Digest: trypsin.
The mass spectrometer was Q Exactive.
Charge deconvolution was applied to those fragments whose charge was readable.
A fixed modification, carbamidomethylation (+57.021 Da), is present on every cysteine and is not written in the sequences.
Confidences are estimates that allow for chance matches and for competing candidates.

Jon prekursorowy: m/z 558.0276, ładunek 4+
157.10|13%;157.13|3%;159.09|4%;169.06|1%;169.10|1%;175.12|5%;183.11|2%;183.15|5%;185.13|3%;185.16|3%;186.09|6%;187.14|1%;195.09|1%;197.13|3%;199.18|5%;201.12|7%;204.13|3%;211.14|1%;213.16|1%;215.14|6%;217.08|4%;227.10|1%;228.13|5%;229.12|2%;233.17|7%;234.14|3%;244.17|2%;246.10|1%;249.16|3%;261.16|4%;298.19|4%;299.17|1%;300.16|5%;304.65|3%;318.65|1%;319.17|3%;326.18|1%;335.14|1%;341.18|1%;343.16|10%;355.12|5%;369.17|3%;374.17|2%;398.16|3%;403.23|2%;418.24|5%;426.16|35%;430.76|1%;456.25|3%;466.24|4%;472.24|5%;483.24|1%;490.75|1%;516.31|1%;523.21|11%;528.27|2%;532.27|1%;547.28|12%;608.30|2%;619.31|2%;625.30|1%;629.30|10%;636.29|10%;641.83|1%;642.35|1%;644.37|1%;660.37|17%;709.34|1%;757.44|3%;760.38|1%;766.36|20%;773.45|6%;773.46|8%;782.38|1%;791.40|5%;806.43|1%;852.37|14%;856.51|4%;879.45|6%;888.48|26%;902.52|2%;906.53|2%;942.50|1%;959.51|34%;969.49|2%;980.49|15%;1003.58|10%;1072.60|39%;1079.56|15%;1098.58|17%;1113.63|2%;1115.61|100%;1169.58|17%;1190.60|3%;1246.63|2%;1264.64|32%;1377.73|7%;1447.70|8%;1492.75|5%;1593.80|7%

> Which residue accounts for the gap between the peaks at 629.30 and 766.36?
The peaks are 137.06 apart, matching histidine (H) with residue mass 137.06.

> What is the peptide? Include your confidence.
1) HGCAPITDIGQVTLHYFGSR (prob. 99%)

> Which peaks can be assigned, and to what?
y1: 175.12
b2: 195.09
int IGQ: 299.17
b6++: 318.65
y3: 319.17
b3: 355.12
b7++: 369.17
a4: 398.16
b4: 426.16
y4: 466.24
y8++: 490.75
b5: 523.21
a6: 608.30
b12++: 625.30
y5: 629.30
b6: 636.29
y6: 766.36
b8: 852.37
y7: 879.45
y8: 980.49
y9: 1079.56
y10-NH3: 1190.60
y11-H2O: 1246.63
y11: 1264.64
y12: 1377.73
y13: 1492.75
y14: 1593.80

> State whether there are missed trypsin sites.
Missed sites: 0.

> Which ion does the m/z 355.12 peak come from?
The signal at m/z 355.12 corresponds to b3, namely the first 3 residues (HGC), charge 1+.

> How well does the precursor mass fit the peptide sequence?
The calculated m/z is 558.0272, so the error is +0.7 ppm.